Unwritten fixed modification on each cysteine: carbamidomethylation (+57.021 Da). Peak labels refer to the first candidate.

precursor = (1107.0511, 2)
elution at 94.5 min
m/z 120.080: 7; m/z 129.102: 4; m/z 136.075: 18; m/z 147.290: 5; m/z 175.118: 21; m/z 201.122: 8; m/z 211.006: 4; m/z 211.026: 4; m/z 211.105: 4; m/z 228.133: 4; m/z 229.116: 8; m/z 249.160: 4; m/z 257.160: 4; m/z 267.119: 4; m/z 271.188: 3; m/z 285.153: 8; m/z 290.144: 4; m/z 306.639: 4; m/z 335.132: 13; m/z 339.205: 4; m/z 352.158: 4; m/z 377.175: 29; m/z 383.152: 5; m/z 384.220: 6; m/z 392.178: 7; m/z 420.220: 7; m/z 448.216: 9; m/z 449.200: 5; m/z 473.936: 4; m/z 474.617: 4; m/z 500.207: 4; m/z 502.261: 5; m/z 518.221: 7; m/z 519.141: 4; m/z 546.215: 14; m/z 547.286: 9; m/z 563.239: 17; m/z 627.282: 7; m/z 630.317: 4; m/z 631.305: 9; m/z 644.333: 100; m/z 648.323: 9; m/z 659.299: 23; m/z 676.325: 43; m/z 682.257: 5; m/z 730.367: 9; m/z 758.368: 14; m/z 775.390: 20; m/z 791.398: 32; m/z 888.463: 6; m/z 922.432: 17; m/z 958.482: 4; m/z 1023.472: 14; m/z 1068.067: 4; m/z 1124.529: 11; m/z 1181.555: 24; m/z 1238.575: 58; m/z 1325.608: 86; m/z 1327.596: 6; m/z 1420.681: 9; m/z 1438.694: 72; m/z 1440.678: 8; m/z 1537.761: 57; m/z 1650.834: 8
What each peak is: 175.12 is y1+, 290.14 is y2+, 377.18 is y3+, 547.29 is y5+, 644.33 is y6+, 791.40 is y7+, 922.43 is y8+, 1124.53 is y10+, 1181.56 is y11+, 1238.58 is y12+, 1325.61 is y13+, 1438.69 is y14+, 1537.76 is y15+, 1650.83 is y16+, 229.12 is b2+, 392.18 is b3+, 449.20 is b4+, 563.24 is b5+, 676.33 is b6+, 775.39 is b7+, 1420.68 is y14-H2O+, 211.11 is b2-H2O+, 546.22 is b5-NH3+, 659.30 is b6-NH3+, 758.37 is b7-NH3+, 958.48 is b9-NH3+, 201.12 is a2+, 228.13 is int(NI), 285.15 is int(GNI), 335.13 is int(YGN), 384.22 is int(GNIV), 448.22 is int(LYGN), 120.08 is imm F, 136.08 is imm Y
First choice: DLYGNIVLSGGTTMFPGISDR (99%)
Mods: none
Elemental formula: C97H153N25O32S
Matched intensity: 82%
Bonds covered: 17 of 20
Source protein: Actin (AXG93_763s1210, A0A176WPQ5)
Protein positions: 294-314
Measured neutral mass: 2212.088 Da
Order taken from the database: D1-L2, G17-I18

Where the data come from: The specimen is from Marchantia polymorpha. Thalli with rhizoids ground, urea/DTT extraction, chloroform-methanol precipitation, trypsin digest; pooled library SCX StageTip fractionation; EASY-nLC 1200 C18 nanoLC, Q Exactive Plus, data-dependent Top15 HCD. Recorded for this sample: run type: fraction series; material: thallus with rhizoids; pooled conditions: Tak-1, Tak-2, Mpfer-1, Mpmri-1; extract: strong cation exchange fractionation; fraction: SCX fraction 6. The proteins underwent trypsin digestion. Acquisition: HCD on Q Exactive Plus.